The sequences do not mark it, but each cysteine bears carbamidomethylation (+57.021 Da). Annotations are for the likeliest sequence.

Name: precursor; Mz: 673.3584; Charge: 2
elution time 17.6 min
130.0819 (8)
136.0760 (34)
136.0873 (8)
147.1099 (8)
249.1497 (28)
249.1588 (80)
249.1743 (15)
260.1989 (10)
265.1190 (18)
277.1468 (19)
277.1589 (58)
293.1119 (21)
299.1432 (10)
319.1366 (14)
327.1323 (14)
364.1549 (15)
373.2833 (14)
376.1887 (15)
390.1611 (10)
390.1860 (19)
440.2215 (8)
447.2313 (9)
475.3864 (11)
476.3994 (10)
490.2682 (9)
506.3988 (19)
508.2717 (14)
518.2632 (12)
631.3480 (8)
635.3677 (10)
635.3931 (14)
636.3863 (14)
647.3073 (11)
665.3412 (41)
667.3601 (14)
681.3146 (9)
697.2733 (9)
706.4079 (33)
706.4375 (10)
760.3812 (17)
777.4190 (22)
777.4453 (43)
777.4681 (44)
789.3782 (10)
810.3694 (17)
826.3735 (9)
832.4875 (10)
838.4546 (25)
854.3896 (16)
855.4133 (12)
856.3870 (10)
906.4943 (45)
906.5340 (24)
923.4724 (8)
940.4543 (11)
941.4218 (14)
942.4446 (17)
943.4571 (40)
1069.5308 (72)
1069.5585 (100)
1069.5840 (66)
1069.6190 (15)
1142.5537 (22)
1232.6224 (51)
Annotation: y1 +K = 147.1099, y2 +I = 260.1989, y3 +L = 373.2833, y5 +FD = 635.3677, y6 +A = 706.4079, y7 +A = 777.4453, y8 +E = 906.4943, y9 +Y = 1069.5585, y10 +Y = 1232.6224, b2 +LY = 277.1589, b3 +Y = 440.2215, a2 = 249.1588, int(FDL) = 376.1887, Y immonium = 136.0760
Proposed peptide: LYYEAAFDLIK
Certainty: near certain
Not ruled out: none close
Chemical formula: C66H96N12O18
Theoretical neutral mass: 1344.6966 Da
Precursor error: +4.2 ppm
Cleavages seen: 9 of 10
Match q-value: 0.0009
Protein: Cell division coordinator CpoB (cpoB, Q4ZWK4)
Measured neutral mass: 1344.702 Da
Order taken from the database: F7-D8

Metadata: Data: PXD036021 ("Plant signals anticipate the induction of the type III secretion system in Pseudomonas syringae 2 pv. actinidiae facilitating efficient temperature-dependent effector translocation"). This sample is of Pseudomonas syringae origin. The protease used was trypsin. What were the spectra measured on? TripleTOF 5600.